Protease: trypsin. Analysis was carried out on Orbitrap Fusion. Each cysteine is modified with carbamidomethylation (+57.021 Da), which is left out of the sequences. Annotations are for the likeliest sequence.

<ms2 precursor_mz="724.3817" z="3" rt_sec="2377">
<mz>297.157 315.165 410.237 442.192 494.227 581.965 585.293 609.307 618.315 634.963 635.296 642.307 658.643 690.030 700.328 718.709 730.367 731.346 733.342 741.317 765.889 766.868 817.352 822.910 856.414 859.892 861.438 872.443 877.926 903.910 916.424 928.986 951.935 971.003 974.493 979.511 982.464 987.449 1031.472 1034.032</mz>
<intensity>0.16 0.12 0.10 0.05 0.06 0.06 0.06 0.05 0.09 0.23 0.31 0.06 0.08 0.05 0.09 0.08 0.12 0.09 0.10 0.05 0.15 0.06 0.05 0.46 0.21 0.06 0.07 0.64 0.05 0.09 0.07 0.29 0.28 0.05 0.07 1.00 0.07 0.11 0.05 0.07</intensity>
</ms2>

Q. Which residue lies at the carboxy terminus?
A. Arginine (R).

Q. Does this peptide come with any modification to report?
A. Nope.

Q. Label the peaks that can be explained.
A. 618.315 = y5, 733.342 = y6 +D, 861.438 = y7 +K, 609.307 = y10²⁺ +DQL, 730.367 = y12²⁺ +EL, 765.889 = y13²⁺ +A, 822.910 = y14²⁺ +N, 872.443 = y15²⁺ +V, 928.986 = y16²⁺ +I, 979.511 = y17²⁺ +T, 315.165 = b3 +NVT, 971.003 = y17-NH3²⁺, 297.157 = b3-H2O, 410.237 = b4-H2O, 718.709 = parent-NH3³⁺

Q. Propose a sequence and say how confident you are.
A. NVTIVNAELDQLKDLDNTR
Estimated probability: 99%